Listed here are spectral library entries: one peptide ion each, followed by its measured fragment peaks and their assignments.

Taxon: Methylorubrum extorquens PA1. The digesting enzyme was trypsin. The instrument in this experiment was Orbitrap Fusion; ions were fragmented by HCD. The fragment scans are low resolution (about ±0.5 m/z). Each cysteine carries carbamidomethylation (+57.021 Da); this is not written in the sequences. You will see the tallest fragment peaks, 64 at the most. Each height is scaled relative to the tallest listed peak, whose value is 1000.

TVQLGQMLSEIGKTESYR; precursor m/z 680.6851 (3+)
120.2 = 188, 129.2 = 195, 143.1 = 255, 159.1 = 105, 169.1 = 130,
171.1 = 215, 173.1 = 1000 a2, 174.2 = 145, 175.1 = 138, 183.2 = 115 b2-H2O,
186.0 = 195, 201.2 = 320 b2, 214.1 = 140, 242.1 = 172, 299.1 = 162,
329.2 = 232 b3, 371.0 = 92, 381.3 = 91, 421.1 = 120, 425.3 = 104 y3,
522.1 = 142, 541.6 = 154, 543.1 = 116, 585.4 = 191 y10++, 586.3 = 118,
605.5 = 404, 606.2 = 164, 608.4 = 764, 637.1 = 113, 638.2 = 116,
642.0 = 221 y11++, 654.6 = 108, 659.8 = 120, 672.2 = 113, 672.9 = 123,
690.0 = 96, 698.6 = 209, 699.4 = 172, 707.7 = 175 y12++, 760.6 = 117,
771.7 = 100 y13++, 780.0 = 113, 783.7 = 101, 791.7 = 96, 800.1 = 532 y14++,
801.0 = 368, 815.6 = 183, 817.6 = 93, 840.5 = 263 y7, 841.5 = 160 y7 M+1,
842.5 = 99, 856.9 = 360 y15++, 857.6 = 538, 858.5 = 123, 860.6 = 93,
911.9 = 288, 912.7 = 558, 913.7 = 185, 920.8 = 286 y16++, 921.6 = 298,
954.6 = 103, 1169.6 = 138 y10, 1170.6 = 198, 1209.8 = 94
ID confidence: almost certain, 99%